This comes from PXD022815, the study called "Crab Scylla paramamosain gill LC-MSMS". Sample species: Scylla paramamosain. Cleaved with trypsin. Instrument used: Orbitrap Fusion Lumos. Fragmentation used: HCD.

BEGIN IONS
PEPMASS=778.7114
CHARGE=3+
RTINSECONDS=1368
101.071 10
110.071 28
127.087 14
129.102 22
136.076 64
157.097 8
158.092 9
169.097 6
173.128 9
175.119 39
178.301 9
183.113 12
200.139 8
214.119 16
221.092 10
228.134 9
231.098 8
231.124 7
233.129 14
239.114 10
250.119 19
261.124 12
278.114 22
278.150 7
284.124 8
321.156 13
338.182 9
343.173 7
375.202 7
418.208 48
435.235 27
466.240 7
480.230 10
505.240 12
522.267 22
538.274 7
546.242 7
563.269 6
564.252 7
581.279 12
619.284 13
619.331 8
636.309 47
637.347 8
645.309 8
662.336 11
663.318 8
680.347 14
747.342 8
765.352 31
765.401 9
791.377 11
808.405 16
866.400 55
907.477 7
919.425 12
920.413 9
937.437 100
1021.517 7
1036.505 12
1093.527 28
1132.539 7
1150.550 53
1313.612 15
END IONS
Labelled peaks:
* 101.071 = immonium Q
* 110.071 = immonium H
* 129.102 = int GV-CO
* 136.076 = immonium Y
* 157.097 = int GV
* 158.092 = y1-NH3
* 175.119 = y1
* 200.139 = int VQ-CO
* 214.119 = int VN
* 221.092 = int YG
* 228.134 = int VQ
* 231.098 = int TE
* 233.129 = int PY-CO
* 239.114 = int HT
* 250.119 = int NY-CO
* 261.124 = int PY
* 278.114 = int NY
* 321.156 = y2-NH3
* 338.182 = y2
* 343.173 = b3
* 418.208 = y3-NH3
* 435.235 = y3
* 466.240 = int HTVQ
* 480.230 = b4
* 505.240 = y4-NH3
* 522.267 = y4
* 563.269 = b5-H2O
* 564.252 = b5-NH3
* 581.279 = b5
* 619.284 = y5-NH3
* 636.309 = y5
* 662.336 = b6-H2O
* 663.318 = b6-NH3
* 680.347 = b6
* 747.342 = y6-H2O
* 765.352 = y6
* 791.377 = b7-NH3
* 808.405 = b7
* 866.400 = y7
* 907.477 = b8
* 919.425 = y8-H2O
* 920.413 = y8-NH3
* 937.437 = y8
* 1021.517 = b9
* 1036.505 = y9
* 1093.527 = y10
* 1132.539 = y11-H2O
* 1150.550 = y11
* 1313.612 = y12
Plausible peptides:
1) GNK[+43.0058]HTVQVNYGGVATENSPYR (0.85)
Modifications: carbamylation on K3 | Molecular formula: C99H152N32O34 | Error: -1.1 ppm | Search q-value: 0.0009 | Order taken from the database: G1-K3